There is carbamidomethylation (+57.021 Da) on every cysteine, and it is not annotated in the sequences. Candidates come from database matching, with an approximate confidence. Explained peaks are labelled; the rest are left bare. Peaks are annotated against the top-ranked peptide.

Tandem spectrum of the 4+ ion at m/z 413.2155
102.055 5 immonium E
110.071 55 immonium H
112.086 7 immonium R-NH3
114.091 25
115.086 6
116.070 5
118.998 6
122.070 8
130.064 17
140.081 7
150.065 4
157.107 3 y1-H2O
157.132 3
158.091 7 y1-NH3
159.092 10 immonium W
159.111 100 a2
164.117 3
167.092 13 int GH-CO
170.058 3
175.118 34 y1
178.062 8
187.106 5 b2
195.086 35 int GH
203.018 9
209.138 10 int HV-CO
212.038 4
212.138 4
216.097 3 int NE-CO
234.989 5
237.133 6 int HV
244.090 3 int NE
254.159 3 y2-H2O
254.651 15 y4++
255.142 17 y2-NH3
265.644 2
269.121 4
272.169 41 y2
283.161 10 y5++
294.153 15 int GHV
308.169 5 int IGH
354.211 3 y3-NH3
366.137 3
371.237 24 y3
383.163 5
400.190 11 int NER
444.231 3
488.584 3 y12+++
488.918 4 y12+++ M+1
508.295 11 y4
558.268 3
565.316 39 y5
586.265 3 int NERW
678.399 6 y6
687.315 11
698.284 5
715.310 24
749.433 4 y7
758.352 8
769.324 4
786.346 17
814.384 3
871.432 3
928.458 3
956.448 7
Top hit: SVNERWEAIGHVPR
ID confidence: confident, 99%
Runners-up: nothing close
Modified residues: none
Theoretical neutral mass: 1648.8434 Da
Precursor mass error: -6.3 ppm
Explained intensity: 70%
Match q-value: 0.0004
Protein: DUF349 domain-containing protein (SCO1511, Q8CK26)
Residues: 304-317
Observed mass: 1648.833 Da
Residues the ladder does not order: S1-V2, N3-E7

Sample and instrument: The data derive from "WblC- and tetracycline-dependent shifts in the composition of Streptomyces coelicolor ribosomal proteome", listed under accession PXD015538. The analysed material came from Streptomyces coelicolor A3(2). Recorded for this sample: strain: A3(2); material: 70S ribosome fraction; genotype: wblC deletion mutant; treatment: tetracycline; dose: 0.25 µg/ml; time: 2 h. The digest was prepared with trypsin. The instrument was Q Exactive, and the fragmentation method was HCD.